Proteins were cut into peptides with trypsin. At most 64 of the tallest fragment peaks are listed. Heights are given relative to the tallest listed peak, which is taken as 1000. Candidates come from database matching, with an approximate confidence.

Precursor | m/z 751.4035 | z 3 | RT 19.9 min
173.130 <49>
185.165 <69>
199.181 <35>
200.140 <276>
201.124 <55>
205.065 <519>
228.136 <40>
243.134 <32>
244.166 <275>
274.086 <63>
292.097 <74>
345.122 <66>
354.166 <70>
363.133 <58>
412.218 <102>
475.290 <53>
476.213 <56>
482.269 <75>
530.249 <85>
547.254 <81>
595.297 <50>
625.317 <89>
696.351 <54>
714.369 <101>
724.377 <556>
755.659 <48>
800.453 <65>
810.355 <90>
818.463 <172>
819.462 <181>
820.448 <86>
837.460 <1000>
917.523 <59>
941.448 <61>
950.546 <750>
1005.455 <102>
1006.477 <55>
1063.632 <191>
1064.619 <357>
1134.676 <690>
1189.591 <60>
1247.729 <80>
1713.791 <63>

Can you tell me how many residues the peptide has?
It contains 21 residues.

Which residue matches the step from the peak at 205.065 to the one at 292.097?
The separation is 87.032, consistent with serine (S) at residue mass 87.032.

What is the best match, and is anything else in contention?
* M[+15.9949]GSALASLEEIALILNQTHPK: confident

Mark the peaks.
244.166 y2+, 482.269 y4+, 724.377 y6+, 837.460 y7+, 950.546 y8+, 1063.632 y9+, 1134.676 y10+, 205.065 b2+, 292.097 b3+, 363.133 b4+, 476.213 b5+, 547.254 b6+, 1005.455 b10+, 1189.591 b12+, 819.462 y7-H2O+, 274.086 b3-H2O+, 345.122 b4-H2O+, 412.218 b5-CH4SO+, 173.130 int SL-CO, 200.140 int LN-CO, 201.124 int SL, 228.136 int LN, 243.134 int LE